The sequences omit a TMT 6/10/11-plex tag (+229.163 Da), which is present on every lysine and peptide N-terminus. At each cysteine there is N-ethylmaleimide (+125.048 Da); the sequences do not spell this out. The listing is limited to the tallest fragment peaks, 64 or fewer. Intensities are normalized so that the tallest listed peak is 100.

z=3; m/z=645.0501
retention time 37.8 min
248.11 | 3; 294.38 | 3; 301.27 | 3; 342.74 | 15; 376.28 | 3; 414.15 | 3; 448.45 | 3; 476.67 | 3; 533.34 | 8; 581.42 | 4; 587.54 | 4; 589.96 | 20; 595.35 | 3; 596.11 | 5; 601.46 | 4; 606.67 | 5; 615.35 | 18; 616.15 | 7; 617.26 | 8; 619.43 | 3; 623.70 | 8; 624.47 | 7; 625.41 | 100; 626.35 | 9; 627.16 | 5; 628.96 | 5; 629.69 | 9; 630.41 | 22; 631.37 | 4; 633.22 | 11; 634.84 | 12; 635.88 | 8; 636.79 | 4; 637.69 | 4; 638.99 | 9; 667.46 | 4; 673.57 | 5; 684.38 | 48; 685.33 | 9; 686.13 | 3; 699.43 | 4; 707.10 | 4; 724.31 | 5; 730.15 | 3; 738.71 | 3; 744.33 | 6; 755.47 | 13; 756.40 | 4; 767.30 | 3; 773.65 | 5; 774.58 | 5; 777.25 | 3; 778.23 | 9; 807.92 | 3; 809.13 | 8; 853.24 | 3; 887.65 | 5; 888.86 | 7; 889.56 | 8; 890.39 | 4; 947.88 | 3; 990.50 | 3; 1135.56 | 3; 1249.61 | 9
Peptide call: DTAHQLGLLAPPNK
ID confidence: high, 99%
Modified residues: only the fixed ones
Explained intensity: 45%
Bond coverage: 5 of 13
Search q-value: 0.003
Stretches of unproven order: D1-T2, A3-L8, P11-N13
Ions assigned:
248.11 | 3 n/a; 294.38 | 3 n/a; 301.27 | 3 n/a; 342.74 | 15 y4++; 376.28 | 3 y1; 414.15 | 3 n/a; 448.45 | 3 n/a; 476.67 | 3 n/a; 533.34 | 8 b8++; 581.42 | 4 n/a; 587.54 | 4 n/a; 589.96 | 20 b9++; 595.35 | 3 n/a; 596.11 | 5 n/a; 601.46 | 4 n/a; 606.67 | 5 n/a; 615.35 | 18 n/a; 616.15 | 7 n/a; 617.26 | 8 n/a; 619.43 | 3 n/a; 623.70 | 8 n/a; 624.47 | 7 n/a; 625.41 | 100 b10++; 626.35 | 9 n/a; 627.16 | 5 n/a; 628.96 | 5 n/a; 629.69 | 9 n/a; 630.41 | 22 n/a; 631.37 | 4 n/a; 633.22 | 11 n/a; 634.84 | 12 n/a; 635.88 | 8 n/a; 636.79 | 4 n/a; 637.69 | 4 n/a; 638.99 | 9 precursor-H2O+++; 667.46 | 4 n/a; 673.57 | 5 n/a; 684.38 | 48 y4; 685.33 | 9 y4 M+1; 686.13 | 3 n/a; 699.43 | 4 n/a; 707.10 | 4 n/a; 724.31 | 5 n/a; 730.15 | 3 n/a; 738.71 | 3 n/a; 744.33 | 6 y12++; 755.47 | 13 y5; 756.40 | 4 y5 M+1; 767.30 | 3 n/a; 773.65 | 5 n/a; 774.58 | 5 n/a; 777.25 | 3 n/a; 778.23 | 9 n/a; 807.92 | 3 n/a; 809.13 | 8 n/a; 853.24 | 3 n/a; 887.65 | 5 n/a; 888.86 | 7 n/a; 889.56 | 8 n/a; 890.39 | 4 n/a; 947.88 | 3 n/a; 990.50 | 3 n/a; 1135.56 | 3 n/a; 1249.61 | 9 b10

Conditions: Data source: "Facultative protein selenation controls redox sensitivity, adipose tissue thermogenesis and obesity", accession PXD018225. Sample: Mus musculus. Peptides were generated by digestion with trypsin. The instrument in this experiment was LTQ Orbitrap Velos; ions were fragmented by CID. Fragments were measured at unit resolution, so match them within 0.5 m/z.